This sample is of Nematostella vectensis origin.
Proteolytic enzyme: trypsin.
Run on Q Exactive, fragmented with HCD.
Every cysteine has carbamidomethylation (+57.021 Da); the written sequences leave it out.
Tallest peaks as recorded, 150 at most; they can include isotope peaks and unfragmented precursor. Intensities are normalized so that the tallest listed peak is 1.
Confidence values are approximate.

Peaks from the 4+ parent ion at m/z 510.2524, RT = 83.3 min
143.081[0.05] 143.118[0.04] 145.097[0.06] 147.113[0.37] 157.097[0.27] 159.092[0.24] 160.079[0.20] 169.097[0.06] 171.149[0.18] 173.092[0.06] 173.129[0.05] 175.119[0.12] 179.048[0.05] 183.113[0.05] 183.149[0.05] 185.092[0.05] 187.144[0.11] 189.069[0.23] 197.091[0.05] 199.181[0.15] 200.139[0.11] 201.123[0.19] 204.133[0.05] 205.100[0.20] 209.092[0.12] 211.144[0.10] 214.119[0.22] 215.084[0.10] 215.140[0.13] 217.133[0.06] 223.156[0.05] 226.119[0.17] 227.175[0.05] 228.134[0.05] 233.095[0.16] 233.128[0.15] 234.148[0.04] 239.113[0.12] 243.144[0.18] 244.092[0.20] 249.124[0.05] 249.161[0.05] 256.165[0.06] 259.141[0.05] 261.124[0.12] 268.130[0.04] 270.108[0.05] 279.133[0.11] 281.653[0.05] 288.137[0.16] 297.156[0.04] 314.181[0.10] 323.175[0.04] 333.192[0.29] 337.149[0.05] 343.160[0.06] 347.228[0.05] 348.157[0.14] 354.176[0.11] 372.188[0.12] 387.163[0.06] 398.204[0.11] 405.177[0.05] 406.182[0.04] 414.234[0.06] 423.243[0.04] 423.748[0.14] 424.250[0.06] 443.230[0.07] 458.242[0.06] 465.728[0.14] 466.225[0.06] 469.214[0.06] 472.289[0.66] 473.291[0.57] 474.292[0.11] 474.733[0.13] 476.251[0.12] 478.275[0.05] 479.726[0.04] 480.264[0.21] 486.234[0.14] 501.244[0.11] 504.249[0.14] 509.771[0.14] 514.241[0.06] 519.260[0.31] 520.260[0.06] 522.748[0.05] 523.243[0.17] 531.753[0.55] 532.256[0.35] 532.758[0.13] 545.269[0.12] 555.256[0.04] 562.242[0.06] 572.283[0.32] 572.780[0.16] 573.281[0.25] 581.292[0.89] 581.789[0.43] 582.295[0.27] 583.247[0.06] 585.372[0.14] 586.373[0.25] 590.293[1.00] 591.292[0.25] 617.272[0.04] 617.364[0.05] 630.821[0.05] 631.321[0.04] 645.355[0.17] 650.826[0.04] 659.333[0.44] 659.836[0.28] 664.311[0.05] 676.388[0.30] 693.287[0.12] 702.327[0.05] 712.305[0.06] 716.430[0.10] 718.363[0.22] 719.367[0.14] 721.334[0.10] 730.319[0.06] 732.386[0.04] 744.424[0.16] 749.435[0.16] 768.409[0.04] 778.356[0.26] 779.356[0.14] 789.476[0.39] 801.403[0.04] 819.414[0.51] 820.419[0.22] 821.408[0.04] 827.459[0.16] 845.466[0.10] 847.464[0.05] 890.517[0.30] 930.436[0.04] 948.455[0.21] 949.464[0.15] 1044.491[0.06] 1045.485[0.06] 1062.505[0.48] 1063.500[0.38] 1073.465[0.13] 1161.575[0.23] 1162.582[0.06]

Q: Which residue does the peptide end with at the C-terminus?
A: Lysine (K)

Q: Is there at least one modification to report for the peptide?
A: None.

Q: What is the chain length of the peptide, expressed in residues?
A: 17 residues long.

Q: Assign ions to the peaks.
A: 590.293 b5, 581.292 y9 2+, 531.753 y8 2+, 819.414 y6, 1062.505 y8, 659.333 y11 2+, 581.789 y9 2+ iso1, 1063.500 y8 iso1, 147.113 y1, 532.256 y8 2+ iso1, 572.283 b5-H2O, 519.260 b4, 333.192 y2, 659.836 y11 2+ iso1, 157.097 int GV, 582.295 y9 2+ iso2, 778.356 b7, 591.292 b5 iso1, 159.092 imm. W, 1161.575 y9, 189.069 int MG, 718.363 y5, 820.419 y6 iso1, 214.119 int VN, 948.455 y7, 480.264 y3, 244.092 int NE, 243.144 b2, 226.119 b2-NH3, 523.243 y8-NH3 2+, 288.137 int MGV, 949.464 y7 iso1, 719.367 y5 iso1, 348.157 int EFA, 465.728 y7-H2O 2+, 779.356 b7 iso1, 474.733 y7 2+, 532.758 y8 2+ iso2, 476.251 int KEFA, 372.188 b3, 239.113 int TH, 501.244 b4-H2O, 354.176 b3-H2O, 721.334 b6, 1162.582 y9 iso1, 256.165 int GVV, 343.160 int VNE, 1045.485 y8-NH3, 520.260 b4 iso1, 1044.491 y8-H2O, 522.748 y8-H2O 2+, 249.124 int TF, 630.821 y10 2+, 631.321 y10 2+ iso1, 930.436 y7-H2O, 650.826 y11-NH3 2+, 801.403 y6-H2O

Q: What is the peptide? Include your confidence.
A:
1. NKEFAMGVVNETHTFWK [0.99]